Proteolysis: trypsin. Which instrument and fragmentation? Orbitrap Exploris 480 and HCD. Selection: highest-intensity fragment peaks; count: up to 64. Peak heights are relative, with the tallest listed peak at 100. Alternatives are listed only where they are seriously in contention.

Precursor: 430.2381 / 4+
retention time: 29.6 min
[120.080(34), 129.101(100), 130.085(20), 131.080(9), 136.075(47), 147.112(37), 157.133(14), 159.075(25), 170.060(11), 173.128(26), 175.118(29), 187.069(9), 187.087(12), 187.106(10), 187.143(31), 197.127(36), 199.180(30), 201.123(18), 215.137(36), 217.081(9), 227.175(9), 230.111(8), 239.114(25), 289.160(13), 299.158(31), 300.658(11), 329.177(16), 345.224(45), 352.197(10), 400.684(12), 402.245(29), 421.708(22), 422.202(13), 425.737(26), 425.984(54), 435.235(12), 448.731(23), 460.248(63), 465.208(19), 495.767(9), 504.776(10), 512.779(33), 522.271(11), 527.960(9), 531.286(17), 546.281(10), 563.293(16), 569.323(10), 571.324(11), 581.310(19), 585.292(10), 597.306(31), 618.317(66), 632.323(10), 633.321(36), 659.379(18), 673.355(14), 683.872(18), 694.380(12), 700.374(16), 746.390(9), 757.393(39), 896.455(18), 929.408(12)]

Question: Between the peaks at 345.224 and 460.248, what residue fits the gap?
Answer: The separation is 115.024, consistent with aspartate (D) at residue mass 115.027.

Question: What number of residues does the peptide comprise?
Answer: The peptide is 15 residues long.

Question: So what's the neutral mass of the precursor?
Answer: With 1.00728 as the proton mass, (m/z − 1.00728) × 4 = 1716.923 Da.

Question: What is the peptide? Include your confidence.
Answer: HTITQIKDAIHDGLR [high]

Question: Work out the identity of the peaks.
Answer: {"y1 +R": 175.12, "y3 +GL": 345.22, "y4 +D": 460.25, "y5 +H": 597.31, "y5(2+)": 299.16, "y8 +DAI": 896.46, "y8(2+)": 448.73, "y9(2+) +K": 512.78, "y10(2+) +I": 569.32, "y12(2+) +TQ": 683.87, "b2 +HT": 239.11, "b3 +I": 352.20, "b5 +TQ": 581.31, "b6 +I": 694.38, "b9(2+) +KDA": 504.78, "b4-H2O": 435.24, "b5-H2O": 563.29, "b9-H2O(2+)": 495.77, "prec-H2O(4+)": 425.74, "prec-NH3(4+)": 425.98}

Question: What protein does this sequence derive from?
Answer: T-complex protein 1 subunit zeta (cct-6, P46550), residues 386 to 400.

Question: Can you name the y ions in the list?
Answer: y1, y3, y4, y5, y8, y9, y10 and y12.

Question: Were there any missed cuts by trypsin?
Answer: 1 found, after K7.